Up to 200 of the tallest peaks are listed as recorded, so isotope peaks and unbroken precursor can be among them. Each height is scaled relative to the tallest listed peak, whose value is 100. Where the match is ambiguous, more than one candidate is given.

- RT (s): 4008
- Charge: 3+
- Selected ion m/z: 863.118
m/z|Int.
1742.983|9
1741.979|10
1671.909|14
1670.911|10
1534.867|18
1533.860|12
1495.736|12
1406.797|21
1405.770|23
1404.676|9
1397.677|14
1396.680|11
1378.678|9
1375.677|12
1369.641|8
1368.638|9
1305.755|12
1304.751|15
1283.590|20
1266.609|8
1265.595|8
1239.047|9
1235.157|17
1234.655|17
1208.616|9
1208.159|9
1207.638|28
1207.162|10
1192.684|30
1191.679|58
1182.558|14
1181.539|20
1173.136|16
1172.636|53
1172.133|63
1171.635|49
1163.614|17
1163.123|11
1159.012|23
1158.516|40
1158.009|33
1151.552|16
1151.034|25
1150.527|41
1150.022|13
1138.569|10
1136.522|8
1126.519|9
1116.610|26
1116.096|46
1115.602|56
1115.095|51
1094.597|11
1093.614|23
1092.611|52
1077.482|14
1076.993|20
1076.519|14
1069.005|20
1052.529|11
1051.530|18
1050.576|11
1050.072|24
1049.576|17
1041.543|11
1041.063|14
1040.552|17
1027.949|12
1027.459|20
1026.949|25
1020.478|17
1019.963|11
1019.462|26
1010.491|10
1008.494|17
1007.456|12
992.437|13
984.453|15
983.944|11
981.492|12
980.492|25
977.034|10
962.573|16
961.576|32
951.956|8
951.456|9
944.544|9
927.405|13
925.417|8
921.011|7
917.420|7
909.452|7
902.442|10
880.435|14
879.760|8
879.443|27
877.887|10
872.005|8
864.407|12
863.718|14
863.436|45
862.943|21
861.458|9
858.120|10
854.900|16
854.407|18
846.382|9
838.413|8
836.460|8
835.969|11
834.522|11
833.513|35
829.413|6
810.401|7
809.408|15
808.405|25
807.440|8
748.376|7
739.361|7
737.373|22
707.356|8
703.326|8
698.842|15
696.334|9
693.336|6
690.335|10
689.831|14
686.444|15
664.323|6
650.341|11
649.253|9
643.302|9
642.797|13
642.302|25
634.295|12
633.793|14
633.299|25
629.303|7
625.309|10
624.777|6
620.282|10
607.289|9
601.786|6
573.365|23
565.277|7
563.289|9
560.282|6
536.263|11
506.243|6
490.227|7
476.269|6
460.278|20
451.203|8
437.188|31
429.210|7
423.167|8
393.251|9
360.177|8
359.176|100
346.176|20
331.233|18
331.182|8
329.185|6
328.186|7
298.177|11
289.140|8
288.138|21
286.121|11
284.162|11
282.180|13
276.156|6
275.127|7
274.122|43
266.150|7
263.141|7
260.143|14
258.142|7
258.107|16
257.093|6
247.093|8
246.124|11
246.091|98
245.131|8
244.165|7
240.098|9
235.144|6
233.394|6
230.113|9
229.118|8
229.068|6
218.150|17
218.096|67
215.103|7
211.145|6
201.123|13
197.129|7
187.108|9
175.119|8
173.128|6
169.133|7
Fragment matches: 218.150 y2 | 331.233 y3 | 460.278 y4 | 573.365 y5 | 686.444 y6 | 833.513 y7 | 961.576 y8 | 1092.611 y9 | 1191.679 y10 | 1304.751 y11 | 1533.860 y13 | 1670.911 y14 | 835.969 y14++ | 1741.979 y15 | 921.011 y16++ | 1049.576 y18++ | 1115.095 y19++ | 1171.635 y20++ | 1207.162 y21++ | 246.091 b2 | 359.176 b3 | 846.382 b7 | 917.420 b8 | 1182.558 b10 | 1283.590 b11 | 642.302 b11++ | 1396.680 b12 | 698.842 b12++ | 1495.736 b13 | 748.376 b13++ | 951.456 b16++ | 201.123 y2-NH3 | 944.544 y8-NH3 | 1040.552 y18-H2O++ | 1163.123 y20-NH3++ | 1265.595 b11-H2O | 633.299 b11-H2O++ | 633.793 b11-NH3++ | 1378.678 b12-H2O | 689.831 b12-H2O++ | 739.361 b13-H2O++ | 218.096 a2 | 331.182 a3 | 230.113 internal QT | 240.098 internal EQ-H2O | 245.131 internal LM | 258.107 internal EQ | 506.243 internal VMQF | 247.093 b2 isotope | 360.177 b3 isotope | 634.295 b11-NH3++ isotope | 690.335 b12-H2O++ isotope | 834.522 y7 isotope | 951.956 b16++ isotope | 962.573 y8 isotope | 1050.072 y18++ isotope | 1050.576 y18++ 2nd isotope | 1093.614 y9 isotope | 1115.602 y19++ isotope | 1116.096 y19++ 2nd isotope | 1163.614 y20-NH3++ isotope | 1172.133 y20++ isotope | 1172.636 y20++ 2nd isotope | 1173.136 y20++ 3rd isotope | 1192.684 y10 isotope | 1266.609 b11-H2O isotope | 1305.755 y11 isotope | 1397.677 b12 isotope | 1534.867 y13 isotope | 1671.909 y14 isotope | 1742.983 y15 isotope
Leading candidate: C(+71.04)ALMEQVAHQTIVMQFILELAK (prob. 0.90)
Mods: propionamide on C1; Chemical formula: C115H191N29O32S3; Theoretical neutral mass: 2586.3372 Da; Matched intensity: 48%; Cleavages seen: 19 of 21; Protein: Hsp90 co-chaperone Cdc37 (CDC37, Q16543); Protein positions: 203-224; Observed mass: 2586.332 Da

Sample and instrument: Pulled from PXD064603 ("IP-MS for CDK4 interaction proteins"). The sample analysed here came from Homo sapiens. Sample conditions: strain: HEK-293T; material: cells; genotype: Flag-CDK4 overexpression; treatment: anti-Flag immunoprecipitation; time: 48 h after transfection; extract: Flag M2-agarose pull-down, SDS-PAGE. Digest: trypsin. Instrument = Orbitrap Fusion Lumos; fragmentation = HCD.